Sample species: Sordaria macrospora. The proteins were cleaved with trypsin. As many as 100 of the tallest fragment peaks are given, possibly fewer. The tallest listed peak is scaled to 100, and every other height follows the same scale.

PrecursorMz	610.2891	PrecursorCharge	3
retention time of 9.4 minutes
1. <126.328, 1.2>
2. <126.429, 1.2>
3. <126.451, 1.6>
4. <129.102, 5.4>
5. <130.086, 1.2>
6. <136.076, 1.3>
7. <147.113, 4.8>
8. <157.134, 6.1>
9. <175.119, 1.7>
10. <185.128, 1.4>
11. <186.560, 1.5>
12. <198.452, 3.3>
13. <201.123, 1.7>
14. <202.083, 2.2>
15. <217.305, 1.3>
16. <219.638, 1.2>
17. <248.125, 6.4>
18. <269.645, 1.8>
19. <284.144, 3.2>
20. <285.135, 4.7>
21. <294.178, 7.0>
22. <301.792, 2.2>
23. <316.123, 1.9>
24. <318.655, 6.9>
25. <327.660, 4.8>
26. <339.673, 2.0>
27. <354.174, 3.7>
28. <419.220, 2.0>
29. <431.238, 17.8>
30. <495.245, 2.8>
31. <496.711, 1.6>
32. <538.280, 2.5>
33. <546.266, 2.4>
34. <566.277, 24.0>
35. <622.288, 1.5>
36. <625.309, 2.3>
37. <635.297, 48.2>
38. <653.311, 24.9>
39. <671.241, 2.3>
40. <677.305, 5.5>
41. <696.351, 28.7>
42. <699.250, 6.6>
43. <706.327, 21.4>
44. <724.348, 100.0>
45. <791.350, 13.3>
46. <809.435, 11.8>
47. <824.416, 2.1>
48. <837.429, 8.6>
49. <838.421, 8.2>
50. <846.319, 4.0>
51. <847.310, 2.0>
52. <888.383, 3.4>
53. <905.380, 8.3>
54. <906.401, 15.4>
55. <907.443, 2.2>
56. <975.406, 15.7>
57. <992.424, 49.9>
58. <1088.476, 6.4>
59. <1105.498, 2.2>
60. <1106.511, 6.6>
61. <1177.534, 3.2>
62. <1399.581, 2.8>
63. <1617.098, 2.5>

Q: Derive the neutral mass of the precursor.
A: Multiplying (m/z − 1.00728) by 3 gives a neutral mass of 1827.845 Da.

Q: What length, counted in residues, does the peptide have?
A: Peptide length = 16 residues.

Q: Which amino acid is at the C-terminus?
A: Lysine, i.e. K.

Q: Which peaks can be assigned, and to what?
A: 129.102 y1-H2O, 130.086 y1-NH3, 147.113 y1, 157.134 int AI-CO, 185.128 int AI, 201.123 int IS, 202.083 int SN, 248.125 b4++, 285.135 int HF, 294.178 y2, 316.123 int SNN, 419.220 b8++, 431.238 y3, 495.245 b4, 496.711 y8++, 538.280 a5, 546.266 y4, 566.277 b5, 635.297 b6-H2O, 653.311 b6, 677.305 y5, 696.351 a7, 724.348 b7, 791.350 y6, 809.435 a8, 837.429 b8, 907.443 b9-NH3, 975.406 y8-NH3, 992.424 y8, 1088.476 y9-NH3, 1105.498 y9

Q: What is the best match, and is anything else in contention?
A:
- RHSNASAISNNMDHFK, probability 99%

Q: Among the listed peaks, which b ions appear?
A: b4, b5, b6, b7 and b8.

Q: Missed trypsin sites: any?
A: 1, namely after R1.